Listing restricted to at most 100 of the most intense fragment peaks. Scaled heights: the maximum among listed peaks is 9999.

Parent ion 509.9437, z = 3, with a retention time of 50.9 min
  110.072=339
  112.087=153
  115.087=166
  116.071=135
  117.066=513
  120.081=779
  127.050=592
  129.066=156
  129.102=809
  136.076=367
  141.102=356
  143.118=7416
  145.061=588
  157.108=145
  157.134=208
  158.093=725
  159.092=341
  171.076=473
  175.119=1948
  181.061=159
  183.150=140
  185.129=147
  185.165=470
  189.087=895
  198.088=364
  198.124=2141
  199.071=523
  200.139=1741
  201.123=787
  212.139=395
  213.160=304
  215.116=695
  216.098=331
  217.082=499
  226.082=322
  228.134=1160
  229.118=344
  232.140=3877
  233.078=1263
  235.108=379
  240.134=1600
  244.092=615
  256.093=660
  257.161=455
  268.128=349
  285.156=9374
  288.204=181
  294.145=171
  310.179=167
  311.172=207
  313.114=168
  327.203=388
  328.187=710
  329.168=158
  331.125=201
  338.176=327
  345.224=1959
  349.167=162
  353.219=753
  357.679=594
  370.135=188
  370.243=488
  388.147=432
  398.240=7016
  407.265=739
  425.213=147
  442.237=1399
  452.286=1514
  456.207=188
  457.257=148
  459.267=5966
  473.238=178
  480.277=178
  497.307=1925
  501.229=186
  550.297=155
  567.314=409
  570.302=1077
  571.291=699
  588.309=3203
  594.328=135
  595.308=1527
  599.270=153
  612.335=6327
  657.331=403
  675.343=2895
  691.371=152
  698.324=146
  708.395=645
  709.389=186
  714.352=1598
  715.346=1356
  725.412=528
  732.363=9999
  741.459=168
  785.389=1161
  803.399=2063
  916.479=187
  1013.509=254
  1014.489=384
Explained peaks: 175.119 (y1 +R), 232.140 (y2 +G), 345.224 (y3 +I), 459.267 (y4 +N), 588.309 (y5 +E), 675.343 (y6 +S), 338.176 (y6^2), 732.363 (y7 +G), 803.399 (y8 +A), 916.479 (y9 +L), 285.156 (b2 +(cam)-LN), 398.240 (b3 +L), 497.307 (b4 +V), 612.335 (b5 +D), 725.412 (b6 +L), 157.108 (y1-H2O), 158.093 (y1-NH3), 215.116 (y2-NH3), 442.237 (y4-NH3), 570.302 (y5-H2O), 657.331 (y6-H2O), 329.168 (y6-H2O^2), 714.352 (y7-H2O), 357.679 (y7-H2O^2), 785.389 (y8-H2O), 1013.509 (y10-H2O), 1014.489 (y10-NH3), 268.128 (b2-NH3), 480.277 (b4-NH3), 594.328 (b5-H2O), 595.308 (b5-NH3), 708.395 (b6-NH3), 143.118 (a1), 257.161 (a2), 370.243 (a3), 117.066 (int GS-CO), 127.050 (int GS-H2O), 129.066 (int AG), 145.061 (int GS), 157.134 (int LA-CO), 185.129 (int LA), 185.165 (int LV-CO), 189.087 (int SE-CO), 198.088 (int AGS-H2O), 199.071 (int SE-H2O), 200.139 (int NL-CO), 201.123 (int DL-CO), 213.160 (int LV), 216.098 (int AGS), 217.082 (int SE), 226.082 (int EN-H2O), 228.134 (int NL), 229.118 (int DL), 244.092 (int EN), 313.114 (int SEN-H2O), 327.203 (int NLV), 328.187 (int LVD), 331.125 (int SEN), 388.147 (int GSEN), 112.087 (R-NH3 immonium)
Top candidate: (cam)-LNLVDLAGSENIGR, 0.75

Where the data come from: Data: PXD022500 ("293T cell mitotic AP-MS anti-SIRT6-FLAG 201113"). Taxon: Homo sapiens. Sample conditions: strain: HEK293T; material: cells; treatment: paclitaxel (mitotic arrest); time: mitosis; medium: DMEM with 10% fetal bovine serum; extract: anti-FLAG immunoprecipitation, in-gel digest. Peptides were generated by digestion with trypsin. Instrument: Q Exactive HF, HCD.